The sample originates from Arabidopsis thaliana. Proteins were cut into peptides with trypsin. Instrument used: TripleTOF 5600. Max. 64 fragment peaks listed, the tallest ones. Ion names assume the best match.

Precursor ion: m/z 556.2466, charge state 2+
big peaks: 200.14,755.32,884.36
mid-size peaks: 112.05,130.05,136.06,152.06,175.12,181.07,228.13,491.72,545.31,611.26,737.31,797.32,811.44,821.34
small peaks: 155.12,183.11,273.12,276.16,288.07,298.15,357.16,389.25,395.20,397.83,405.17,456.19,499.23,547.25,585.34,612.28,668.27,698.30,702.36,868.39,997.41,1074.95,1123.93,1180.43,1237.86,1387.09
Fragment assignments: 884.36 y5, 200.14 a2, 797.32 y4, 228.13 b2, 175.12 y1, 276.16 y2, 389.25 y3, 499.23 y6^2, 547.25 precursor-H2O^2
Proposed sequence: NISC[+305.0682]LTR
Probability correct: 0.90
Alternatives: none found
Modified residues: glutathionylation on C4 | Theoretical neutral mass: 1110.4798 Da | Error: -1.0 ppm | Explained intensity: 36% | Bond coverage: 6 of 6 | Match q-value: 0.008